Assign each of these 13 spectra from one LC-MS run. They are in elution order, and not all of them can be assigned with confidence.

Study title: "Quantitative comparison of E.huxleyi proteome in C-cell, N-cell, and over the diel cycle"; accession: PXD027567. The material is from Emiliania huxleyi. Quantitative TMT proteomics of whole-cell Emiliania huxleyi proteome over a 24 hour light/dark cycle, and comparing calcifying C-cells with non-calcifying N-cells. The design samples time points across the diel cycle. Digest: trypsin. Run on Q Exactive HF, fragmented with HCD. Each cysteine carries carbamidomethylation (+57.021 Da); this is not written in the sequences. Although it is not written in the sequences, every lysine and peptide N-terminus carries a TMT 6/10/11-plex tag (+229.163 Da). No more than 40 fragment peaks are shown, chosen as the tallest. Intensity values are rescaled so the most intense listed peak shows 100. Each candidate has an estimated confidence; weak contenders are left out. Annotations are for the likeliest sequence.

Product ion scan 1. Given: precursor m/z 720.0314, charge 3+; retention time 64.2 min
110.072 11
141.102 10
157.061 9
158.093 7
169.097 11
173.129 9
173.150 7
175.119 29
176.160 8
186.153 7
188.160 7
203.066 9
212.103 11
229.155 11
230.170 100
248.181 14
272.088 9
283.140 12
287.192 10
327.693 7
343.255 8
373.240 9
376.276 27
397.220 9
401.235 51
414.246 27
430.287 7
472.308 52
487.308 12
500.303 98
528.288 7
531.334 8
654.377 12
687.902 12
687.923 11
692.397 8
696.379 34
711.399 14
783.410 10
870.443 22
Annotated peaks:
141.10  int(PA-CO)
158.09  y1-NH3
169.10  int(PA)
175.12  y1
203.07  int(SD)
212.10  int(NP)
230.17  intact tag
283.14  int(PAN)
287.19  b1
373.24  a2
397.22  y4-NH3
401.24  b2
414.25  y4
472.31  a3
500.30  b3
528.29  y5
654.38  b5
696.38  y7
711.40  b6
783.41  y8
870.44  y9
Proposed peptide: GNVPGGSSSDSISSPANPAAR isolated at M+1 0.99

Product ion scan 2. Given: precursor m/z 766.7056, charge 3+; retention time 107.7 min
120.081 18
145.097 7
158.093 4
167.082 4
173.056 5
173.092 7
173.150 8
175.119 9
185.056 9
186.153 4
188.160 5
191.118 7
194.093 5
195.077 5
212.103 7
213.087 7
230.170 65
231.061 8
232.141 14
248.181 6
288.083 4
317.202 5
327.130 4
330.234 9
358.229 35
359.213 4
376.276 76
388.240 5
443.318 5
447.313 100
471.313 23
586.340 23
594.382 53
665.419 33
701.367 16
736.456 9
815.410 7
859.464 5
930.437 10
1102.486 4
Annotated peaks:
120.08  immonium F
145.10  int(TA-CO)
173.06  int(DG)
173.09  int(TA)
230.17  intact tag
231.06  int(DD)
288.08  int(DGD)
330.23  a1
358.23  b1
376.28  y1
443.32  a2
447.31  y2
471.31  b2
586.34  b3
594.38  y3
665.42  y4
701.37  b4
736.46  y5
815.41  b5
930.44  b6
1102.49  b8
Proposed peptide: QIDDNDGDDDQTAAFAK isolated at M+1 0.99

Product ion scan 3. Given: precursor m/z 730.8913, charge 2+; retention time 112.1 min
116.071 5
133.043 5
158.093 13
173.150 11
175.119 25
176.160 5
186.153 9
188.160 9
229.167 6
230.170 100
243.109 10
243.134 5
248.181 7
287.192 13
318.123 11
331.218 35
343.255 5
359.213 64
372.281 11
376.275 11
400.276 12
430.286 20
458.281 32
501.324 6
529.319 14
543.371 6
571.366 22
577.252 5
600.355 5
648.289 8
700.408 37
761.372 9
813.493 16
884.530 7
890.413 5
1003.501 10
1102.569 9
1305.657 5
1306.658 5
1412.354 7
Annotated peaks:
133.04  immonium C(cam)
158.09  y1-NH3
175.12  y1
230.17  intact tag
243.11  int(AGN)
243.13  int(LE)
318.12  y2-NH3
331.22  a1
359.21  b1
430.29  a2
458.28  b2
543.37  a3
571.37  b3
577.25  y5
648.29  y6
700.41  b4
761.37  y7
813.49  b5
884.53  b6
890.41  y8
1003.50  y9
1102.57  y10
Proposed peptide: EVLELAGNACR 0.99

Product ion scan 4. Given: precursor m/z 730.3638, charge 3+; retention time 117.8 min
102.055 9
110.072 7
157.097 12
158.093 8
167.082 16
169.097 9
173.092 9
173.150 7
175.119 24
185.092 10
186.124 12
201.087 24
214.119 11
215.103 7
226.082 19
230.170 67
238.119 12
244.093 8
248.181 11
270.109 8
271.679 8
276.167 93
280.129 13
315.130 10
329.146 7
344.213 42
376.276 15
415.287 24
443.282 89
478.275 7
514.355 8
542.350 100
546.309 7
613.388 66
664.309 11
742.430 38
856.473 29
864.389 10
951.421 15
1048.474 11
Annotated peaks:
102.06  immonium E
157.10  int(PS-CO)
158.09  y1-NH3
167.08  int(PS-H2O)
169.10  int(AP)
173.09  int(AE-CO)
175.12  y1
185.09  int(PS)
186.12  int(NV-CO)
201.09  int(AE)
214.12  int(NV)
215.10  int(VD)
226.08  int(EN-H2O)
230.17  intact tag
244.09  int(EN)
276.17  y2
315.13  int(AEN)
329.15  int(NVD)
344.21  b1
415.29  a2
443.28  b2
514.36  a3
542.35  b3
613.39  b4
664.31  y5
742.43  b5
856.47  b6
864.39  y7
951.42  y8
1048.47  y9
Proposed peptide: NVVAENVDAPSAECLDTR 0.99

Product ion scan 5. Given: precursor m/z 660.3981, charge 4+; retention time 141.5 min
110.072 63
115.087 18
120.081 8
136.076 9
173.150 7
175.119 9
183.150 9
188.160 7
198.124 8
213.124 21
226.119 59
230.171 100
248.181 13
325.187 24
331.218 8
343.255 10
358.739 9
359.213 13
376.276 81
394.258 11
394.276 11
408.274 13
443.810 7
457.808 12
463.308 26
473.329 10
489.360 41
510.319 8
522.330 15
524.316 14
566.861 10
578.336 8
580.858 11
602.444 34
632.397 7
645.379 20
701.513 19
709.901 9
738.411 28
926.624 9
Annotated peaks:
110.07  immonium H
136.08  immonium Y
198.12  int(PQ-CO)
226.12  int(PQ)
230.17  intact tag
325.19  int(PQV)
331.22  a1
359.21  b1
376.28  y1
394.26  b3++
489.36  y2
524.32  b5++
580.86  b6++
602.44  y3
645.38  b7++
701.51  y4
709.90  b8++
738.41  b9++
926.62  y6
Proposed peptide: EAKPYIEEGVHPQVIIK isolated at M+1 0.99

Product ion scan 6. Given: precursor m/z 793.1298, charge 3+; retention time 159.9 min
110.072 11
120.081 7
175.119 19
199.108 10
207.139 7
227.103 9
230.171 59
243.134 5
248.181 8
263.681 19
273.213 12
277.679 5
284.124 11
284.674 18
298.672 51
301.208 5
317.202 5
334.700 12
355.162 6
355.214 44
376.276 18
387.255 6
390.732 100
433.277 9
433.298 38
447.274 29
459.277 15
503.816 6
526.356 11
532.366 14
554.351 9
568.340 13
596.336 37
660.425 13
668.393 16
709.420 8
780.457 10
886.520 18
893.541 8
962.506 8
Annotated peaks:
110.07  immonium H
199.11  int(PE-CO)
227.10  int(PE)
230.17  intact tag
243.13  int(LE)
273.21  a1
284.12  int(PEG)
298.67  b4++
301.21  b1
355.16  int(APEG)
355.21  b5++
376.28  y1
390.73  b6++
433.30  y2
447.27  b7++
459.28  b3
503.82  b8++
532.37  y3
568.34  b9++
596.34  b4
660.43  y5
709.42  b5
780.46  b6
886.52  y7
893.54  b7
Proposed peptide: ATGHIAILEGNLAPEGAVGK isolated at M+1 0.99

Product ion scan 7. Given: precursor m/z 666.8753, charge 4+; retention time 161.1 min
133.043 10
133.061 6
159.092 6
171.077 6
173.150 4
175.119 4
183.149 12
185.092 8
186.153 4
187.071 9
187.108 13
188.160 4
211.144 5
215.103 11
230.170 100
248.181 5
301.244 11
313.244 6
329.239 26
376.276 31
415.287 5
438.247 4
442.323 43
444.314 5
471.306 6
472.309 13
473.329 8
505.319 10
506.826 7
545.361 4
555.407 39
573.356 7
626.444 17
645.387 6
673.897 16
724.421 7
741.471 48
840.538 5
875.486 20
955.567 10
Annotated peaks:
133.04  immonium C(cam)
183.15  int(PL-CO)
187.07  int(AD)
187.11  int(DV-CO)
211.14  int(PL)
215.10  int(DV)
230.17  intact tag
301.24  a1
329.24  b1
376.28  y1
415.29  int(GK)
438.25  y5++
442.32  b2
472.31  int(GGK)
505.32  y2
555.41  b3
573.36  int(TGGK)
626.44  b4
645.39  y7++
673.90  y8++
724.42  y9++
741.47  b5
840.54  b6
875.49  y5
955.57  b7
Proposed peptide: VLIADVDCTTGGKPLCEK isolated at M+1 0.99

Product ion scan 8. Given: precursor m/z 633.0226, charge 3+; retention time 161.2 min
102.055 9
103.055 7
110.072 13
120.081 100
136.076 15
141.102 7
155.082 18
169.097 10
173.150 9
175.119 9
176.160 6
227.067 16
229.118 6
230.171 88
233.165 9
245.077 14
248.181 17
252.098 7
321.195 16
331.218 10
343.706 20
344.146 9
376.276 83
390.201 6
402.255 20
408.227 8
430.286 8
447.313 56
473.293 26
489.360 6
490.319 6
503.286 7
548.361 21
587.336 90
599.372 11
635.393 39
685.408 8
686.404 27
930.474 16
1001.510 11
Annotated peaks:
102.06  immonium E
120.08  immonium F
227.07  int(ED-H2O)
229.12  int(VE)
230.17  intact tag
245.08  int(ED)
331.22  b1
344.15  int(VED)
376.28  y1
402.26  b2
430.29  y2-NH3
447.31  y2
473.29  b3
548.36  y3
587.34  b4
635.39  y4
686.40  b5
930.47  b7
1001.51  b8
Proposed peptide: TAANVEDAFISTAK isolated at M+1 0.99

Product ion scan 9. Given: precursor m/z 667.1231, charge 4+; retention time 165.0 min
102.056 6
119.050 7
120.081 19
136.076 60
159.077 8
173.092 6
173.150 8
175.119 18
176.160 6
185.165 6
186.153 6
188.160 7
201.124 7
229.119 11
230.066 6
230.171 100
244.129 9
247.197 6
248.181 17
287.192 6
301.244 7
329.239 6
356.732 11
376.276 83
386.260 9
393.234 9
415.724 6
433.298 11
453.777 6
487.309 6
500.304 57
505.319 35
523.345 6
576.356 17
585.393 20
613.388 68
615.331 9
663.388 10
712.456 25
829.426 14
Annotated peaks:
102.06  immonium E
136.08  immonium Y
159.08  int(SA)
173.09  int(AT)
201.12  int(TV)
229.12  int(ID)
230.17  intact tag
244.13  int(AAT)
287.19  b1
376.28  y1
386.26  b2
487.31  y2-H2O
500.30  b3
505.32  y2
576.36  y3
585.39  a4
613.39  b4
663.39  y4
712.46  b5
Proposed peptide: GVNIVIDAATVRPTDSYSAEK isolated at M+1 0.90

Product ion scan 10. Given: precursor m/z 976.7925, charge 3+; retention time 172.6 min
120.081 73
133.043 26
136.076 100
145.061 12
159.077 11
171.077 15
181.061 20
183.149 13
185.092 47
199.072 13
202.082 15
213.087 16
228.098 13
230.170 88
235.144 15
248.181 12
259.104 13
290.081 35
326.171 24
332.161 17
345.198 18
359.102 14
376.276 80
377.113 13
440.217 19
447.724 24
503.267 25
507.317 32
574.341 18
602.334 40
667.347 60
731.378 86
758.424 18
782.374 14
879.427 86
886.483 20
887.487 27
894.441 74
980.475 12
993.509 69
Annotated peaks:
120.08  immonium F
133.04  immonium C(cam)
136.08  immonium Y
159.08  int(TG)
185.09  int(PD-CO)
213.09  int(PD)
230.17  intact tag
290.08  int(CE)
345.20  b1
359.10  int(CES-H2O)
376.28  y1
377.11  int(CES)
440.22  y5++
503.27  b3
507.32  y2
574.34  a4
602.33  b4
667.35  y3
731.38  b5
782.37  y4
879.43  y5
894.44  b6
980.48  y6
993.51  b7
Proposed peptide: DTGVEYVCESTGAFTTTPDCMK isolated at M+1 0.99

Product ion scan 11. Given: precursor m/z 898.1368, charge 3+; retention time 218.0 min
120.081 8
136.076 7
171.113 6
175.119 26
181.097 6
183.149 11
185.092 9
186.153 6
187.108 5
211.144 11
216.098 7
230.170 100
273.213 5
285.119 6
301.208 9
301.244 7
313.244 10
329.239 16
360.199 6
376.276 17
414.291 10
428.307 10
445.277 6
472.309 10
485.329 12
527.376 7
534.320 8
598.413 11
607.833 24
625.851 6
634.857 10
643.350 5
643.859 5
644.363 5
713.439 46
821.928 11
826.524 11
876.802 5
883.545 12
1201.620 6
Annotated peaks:
175.12  y1
230.17  intact tag
1201.62  b16++
Proposed peptide: M[Oxidation]WNKEDALEDVICIIPDR isolated at M+1 0.55

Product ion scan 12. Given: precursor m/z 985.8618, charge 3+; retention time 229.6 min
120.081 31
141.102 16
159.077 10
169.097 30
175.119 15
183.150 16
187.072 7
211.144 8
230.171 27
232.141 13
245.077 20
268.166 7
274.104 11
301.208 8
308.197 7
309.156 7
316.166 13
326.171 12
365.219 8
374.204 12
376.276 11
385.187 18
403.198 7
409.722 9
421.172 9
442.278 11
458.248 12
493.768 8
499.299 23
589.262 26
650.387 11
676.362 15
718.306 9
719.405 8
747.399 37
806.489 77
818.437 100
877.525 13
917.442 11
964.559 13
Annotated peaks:
120.08  immonium F
141.10  int(AP-CO)
159.08  int(SA)
169.10  int(AP)
175.12  y1
183.15  int(PL-CO)
187.07  int(AD)
211.14  int(PL)
230.17  intact tag
232.14  y2
245.08  int(DE)
268.17  int(PLG)
274.10  int(SAD)
301.21  b1
308.20  int(PPL)
316.17  int(PAF)
365.22  int(PPLG)
403.20  int(PAFS)
421.17  int(FSAD)
442.28  y4
499.30  y5
589.26  int(PAFSAD)
676.36  b5
719.41  a6
747.40  b6
806.49  y8
818.44  b7
877.53  y9
964.56  y10
Proposed peptide: AFNGGAAPAFSADELLASASAPPLGPLGR isolated at M+1 0.90

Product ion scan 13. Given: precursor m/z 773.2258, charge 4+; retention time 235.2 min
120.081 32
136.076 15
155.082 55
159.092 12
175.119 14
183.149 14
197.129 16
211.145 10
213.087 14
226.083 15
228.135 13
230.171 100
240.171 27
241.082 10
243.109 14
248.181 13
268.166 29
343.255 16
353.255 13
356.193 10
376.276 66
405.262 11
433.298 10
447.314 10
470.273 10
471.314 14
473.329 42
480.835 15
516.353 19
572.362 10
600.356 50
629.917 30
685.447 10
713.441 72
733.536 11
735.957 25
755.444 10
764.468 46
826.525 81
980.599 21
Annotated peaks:
155.08  int(PG)
183.15  int(LP-CO)
211.15  int(LP)
213.09  int(PD)
228.14  int(IN)
230.17  intact tag
243.11  int(NQ)
268.17  int(LPG)
343.26  b1
356.19  int(INQ)
376.28  y1
471.31  b2
480.84  y4++
516.35  y5++
572.36  a3
600.36  b3
629.92  y7++
685.45  a4
713.44  b4
733.54  y2
735.96  y9++
764.47  y10++
826.53  b5
980.60  b7
Proposed peptide: LQELLPGIINQLGPDNLANLKK isolated at M+1 0.99